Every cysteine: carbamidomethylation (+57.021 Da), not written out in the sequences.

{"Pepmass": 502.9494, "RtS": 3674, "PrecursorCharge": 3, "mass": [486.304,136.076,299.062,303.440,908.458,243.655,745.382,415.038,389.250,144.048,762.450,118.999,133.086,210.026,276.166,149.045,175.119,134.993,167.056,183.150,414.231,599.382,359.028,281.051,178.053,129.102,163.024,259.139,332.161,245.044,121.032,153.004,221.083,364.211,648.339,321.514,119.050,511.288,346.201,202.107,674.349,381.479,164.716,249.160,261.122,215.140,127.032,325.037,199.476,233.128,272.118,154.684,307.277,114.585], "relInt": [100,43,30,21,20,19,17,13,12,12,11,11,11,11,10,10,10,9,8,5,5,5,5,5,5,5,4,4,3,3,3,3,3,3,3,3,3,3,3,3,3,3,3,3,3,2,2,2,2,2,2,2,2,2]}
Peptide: GKLDPYAYIPLTR
Confidence in the match: high
Also possible: none close
Mods: none; Monoisotopic mass: 1505.8242 Da; Precursor error: +1.4 ppm; Matched intensity: 55%; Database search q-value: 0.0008; Source protein: Uncharacterized protein, isoform A (Dvir\GJ18881, B4M1B9); Species: Drosophila virilis; Neutral mass: 1505.826 Da; Residues whose order the peaks leave open: G1-D4
Annotation: 486.304 = y4; 136.076 = immonium Y; 908.458 = b8; 243.655 = y4^2; 745.382 = b7; 389.250 = y3; 762.450 = y6; 276.166 = y2; 175.119 = y1; 414.231 = b4; 599.382 = y5; 259.139 = y2-NH3; 332.161 = PYA internal; 511.288 = b5; 674.349 = b6; 261.122 = PY internal; 215.140 = LT internal; 233.128 = PY-CO internal

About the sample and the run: Source species: Drosophila virilis. Sample details: treatment: FLAG pull-down of MSL2vir-FLAG; extract: anti-FLAG affinity purification, on-bead tryptic digest. The protease used was trypsin. Mass spectrometer Q Exactive HF, fragmentation HCD.